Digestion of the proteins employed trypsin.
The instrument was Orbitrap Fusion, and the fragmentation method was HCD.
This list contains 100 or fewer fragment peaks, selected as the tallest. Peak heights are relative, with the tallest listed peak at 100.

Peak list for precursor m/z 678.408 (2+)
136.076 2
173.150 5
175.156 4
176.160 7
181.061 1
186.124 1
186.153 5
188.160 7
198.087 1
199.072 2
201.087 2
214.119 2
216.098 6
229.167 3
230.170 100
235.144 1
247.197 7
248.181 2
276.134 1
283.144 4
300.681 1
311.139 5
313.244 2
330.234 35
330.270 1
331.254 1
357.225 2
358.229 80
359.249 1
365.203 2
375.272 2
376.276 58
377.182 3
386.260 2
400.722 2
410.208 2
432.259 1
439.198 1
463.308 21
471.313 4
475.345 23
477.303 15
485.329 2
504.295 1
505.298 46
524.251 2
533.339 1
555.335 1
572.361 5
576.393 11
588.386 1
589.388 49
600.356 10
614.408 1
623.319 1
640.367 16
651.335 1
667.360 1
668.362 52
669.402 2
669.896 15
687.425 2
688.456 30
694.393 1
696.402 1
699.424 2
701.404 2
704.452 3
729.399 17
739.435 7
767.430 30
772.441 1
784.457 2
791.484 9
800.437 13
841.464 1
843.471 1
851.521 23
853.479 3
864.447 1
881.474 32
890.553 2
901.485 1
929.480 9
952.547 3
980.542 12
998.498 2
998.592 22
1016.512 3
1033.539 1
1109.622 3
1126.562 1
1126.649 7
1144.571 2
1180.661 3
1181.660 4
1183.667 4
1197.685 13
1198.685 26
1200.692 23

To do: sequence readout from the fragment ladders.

Since the precursor at m/z 678.408 has charge 2+, its neutral mass is 1354.801 Da.

Series: y; read from: C-terminus; start: water plus a proton (19.018):
y1 376.276: +357.258 = K(+229.16)
y2 475.345: +99.069 = V
y3 589.388: +114.043 = N
y4 688.456: +99.068 = V
y5 851.521: +163.065 = Y
y6 998.592: +147.071 = F
What is left from the last y ion to MH+: 357.22 = Q with the terminal +229.16

b ladder, read from the N-terminal end, beginning with a proton (1.007):
b1 358.229: +357.222 = Q with the terminal +229.16
b2 505.298: +147.069 = F
b3 668.362: +163.064 = Y
b4 767.430: +99.068 = V
b5 881.474: +114.044 = N
b6 980.542: +99.068 = V
Between the last b ion and the whole peptide (MH+ - H2O): 357.26 = K(+229.16)

It matches [TMT6plex]-QFYVNVK[TMT6plex], which is 1354.801 Da by calculation.

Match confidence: confident, 99%
Fragment ions: imm Y = 136.076; VN-28 internal = 186.124; VN internal = 214.119; tag ion = 230.170; FY-28 internal = 283.144; FY internal = 311.139; a1 = 330.234; b1 = 358.229; y1-17 = 359.249; y1 = 376.276; YVN internal = 377.182; FYV internal = 410.208; y2 = 475.345; a2 = 477.303; b2 = 505.298; FYVN internal = 524.251; y3-17 = 572.361; y3 = 589.388; a3 = 640.367; b3-17 = 651.335; b3 = 668.362; precursor-18^2 = 669.402; precursor-17^2 = 669.896; y4 = 688.456; a4 = 739.435; b4 = 767.430; y5 = 851.521; a5 = 853.479; b5-17 = 864.447; b5 = 881.474; a6 = 952.547; b6 = 980.542; y6 = 998.592
Probably co-isolated: [TMT6plex]-QLEEAESQVSQLSK[TMT6plex] [z=3] - y2 = 463.308; b2 = 471.313; y3 = 576.393; b3 = 600.356; y4 = 704.452; b4 = 729.399; y5 = 791.484; b5 = 800.437; y6 = 890.553; b6 = 929.480; b7 = 1016.512; b8 = 1144.571